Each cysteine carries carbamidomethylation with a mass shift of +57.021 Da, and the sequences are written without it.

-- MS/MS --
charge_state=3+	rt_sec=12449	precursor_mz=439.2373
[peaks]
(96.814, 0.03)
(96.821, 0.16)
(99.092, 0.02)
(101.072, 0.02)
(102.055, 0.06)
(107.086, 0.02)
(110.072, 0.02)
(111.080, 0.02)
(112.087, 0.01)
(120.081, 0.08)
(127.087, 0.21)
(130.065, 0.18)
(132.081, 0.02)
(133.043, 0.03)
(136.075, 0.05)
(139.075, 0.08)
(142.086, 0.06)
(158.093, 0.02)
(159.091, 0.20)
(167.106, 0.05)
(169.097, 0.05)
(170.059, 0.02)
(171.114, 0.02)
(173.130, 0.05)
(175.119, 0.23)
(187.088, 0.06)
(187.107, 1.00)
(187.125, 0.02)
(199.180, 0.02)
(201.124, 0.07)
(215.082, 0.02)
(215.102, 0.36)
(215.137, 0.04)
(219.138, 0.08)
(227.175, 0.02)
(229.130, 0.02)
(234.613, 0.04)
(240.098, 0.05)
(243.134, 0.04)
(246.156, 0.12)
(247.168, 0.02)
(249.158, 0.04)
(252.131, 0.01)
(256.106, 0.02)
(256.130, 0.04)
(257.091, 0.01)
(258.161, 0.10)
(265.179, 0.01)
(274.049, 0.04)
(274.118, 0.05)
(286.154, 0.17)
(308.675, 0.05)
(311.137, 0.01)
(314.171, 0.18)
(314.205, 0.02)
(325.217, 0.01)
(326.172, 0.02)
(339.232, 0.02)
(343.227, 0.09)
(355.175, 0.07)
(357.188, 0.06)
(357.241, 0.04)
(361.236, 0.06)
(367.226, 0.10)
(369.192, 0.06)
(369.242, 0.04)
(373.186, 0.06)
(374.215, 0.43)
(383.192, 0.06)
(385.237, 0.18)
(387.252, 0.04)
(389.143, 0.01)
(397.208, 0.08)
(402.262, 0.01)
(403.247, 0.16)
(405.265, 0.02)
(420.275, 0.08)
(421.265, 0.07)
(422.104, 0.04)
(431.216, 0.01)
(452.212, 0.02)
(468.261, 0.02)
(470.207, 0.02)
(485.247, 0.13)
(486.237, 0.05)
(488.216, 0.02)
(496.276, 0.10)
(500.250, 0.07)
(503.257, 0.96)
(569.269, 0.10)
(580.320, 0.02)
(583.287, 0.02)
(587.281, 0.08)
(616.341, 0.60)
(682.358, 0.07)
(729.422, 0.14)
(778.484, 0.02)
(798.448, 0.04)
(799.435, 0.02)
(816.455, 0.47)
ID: DVVWSLLEQAR (prob. 99%)
Mods: none | Molecular formula: C59H94N16O18 | Calculated mass: 1314.6932 Da | Share of listed intensity explained: 67% | Bonds covered: 9 of 10
Peak annotations:
101.072: imm(Q)
102.055: imm(E)
112.087: imm(R-NH3)
158.093: y1-NH3
159.091: imm(W)
173.130: internal-SL-CO
175.119: y1
187.107: a2
199.180: internal-LL-CO
201.124: internal-SL
215.102: b2
215.137: internal-LE-CO
227.175: internal-LL
229.130: y2-NH3
243.134: internal-LE
246.156: y2
252.131: y4++
256.106: internal-WS-H2O
258.161: internal-VW-CO
274.118: internal-WS
286.154: internal-VW
308.675: y5++
314.171: b3
314.205: internal-SLL
355.175: internal-VWS-H2O
357.188: y3-NH3
373.186: internal-VWS
374.215: y3
485.247: y4-H2O
500.250: b4
503.257: y4
569.269: b5-H2O
587.281: b5
616.341: y5
682.358: b6-H2O
729.422: y6
798.448: y7-H2O
799.435: y7-NH3
816.455: y7

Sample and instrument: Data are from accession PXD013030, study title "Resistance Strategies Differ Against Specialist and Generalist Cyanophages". Experimental condition: organism: Synechococcus; treatment: cyanophage infection. Protease used: trypsin. Run on Q Exactive, fragmented with HCD.